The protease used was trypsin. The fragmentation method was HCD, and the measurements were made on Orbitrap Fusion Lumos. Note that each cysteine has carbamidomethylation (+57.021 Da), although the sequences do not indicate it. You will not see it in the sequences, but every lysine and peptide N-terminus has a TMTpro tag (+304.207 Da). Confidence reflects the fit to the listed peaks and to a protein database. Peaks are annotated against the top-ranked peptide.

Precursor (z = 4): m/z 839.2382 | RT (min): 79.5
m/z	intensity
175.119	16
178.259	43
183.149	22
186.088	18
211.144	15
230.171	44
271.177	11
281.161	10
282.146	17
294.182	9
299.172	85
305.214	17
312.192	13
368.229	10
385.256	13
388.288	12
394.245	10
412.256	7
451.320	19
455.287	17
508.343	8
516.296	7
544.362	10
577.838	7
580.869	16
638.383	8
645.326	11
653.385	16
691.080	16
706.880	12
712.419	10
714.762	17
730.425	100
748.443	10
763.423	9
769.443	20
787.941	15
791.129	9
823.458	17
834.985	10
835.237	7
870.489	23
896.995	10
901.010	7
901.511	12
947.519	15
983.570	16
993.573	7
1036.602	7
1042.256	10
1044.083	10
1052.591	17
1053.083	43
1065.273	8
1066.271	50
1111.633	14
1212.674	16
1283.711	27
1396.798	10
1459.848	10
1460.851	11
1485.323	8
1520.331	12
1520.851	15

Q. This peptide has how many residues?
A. 23 residues long.

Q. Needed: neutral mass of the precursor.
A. The calculation (m/z − 1.00728) × 4 returns 3352.924 Da.

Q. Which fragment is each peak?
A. [(175.119, "y1"), (271.177, "y2-NH3"), (305.214, "intact tag"), (368.229, "y3-NH3"), (385.256, "y3"), (455.287, "b3^2"), (516.296, "y4"), (577.838, "b6^2"), (653.385, "b10^3"), (691.080, "b11^3"), (706.880, "b8^2"), (712.419, "y6"), (714.762, "b12^3"), (748.443, "b13^3"), (763.423, "b9^2"), (769.443, "y7"), (791.129, "b14^3"), (834.985, "precursor-NH3^4"), (835.237, "precursor-NH3^4 M+1"), (870.489, "y8"), (983.570, "y9"), (1111.633, "y10"), (1212.674, "y11"), (1283.711, "b7"), (1396.798, "y13")]

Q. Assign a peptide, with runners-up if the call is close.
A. KGDSSAEELKLATQLTGPVMPIR (high, 99%)

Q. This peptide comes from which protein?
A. Large ribosomal subunit protein eL13 (Rpl13, P47963), residues 136 to 158.

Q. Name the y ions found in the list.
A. y1, y3, y4, y6, y7, y8, y9, y10, y11 and y13.

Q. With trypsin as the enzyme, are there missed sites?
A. 2 (after K1 and K10).

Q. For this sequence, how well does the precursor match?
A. The calculated m/z comes out at 839.2375, for an error of +0.8 ppm.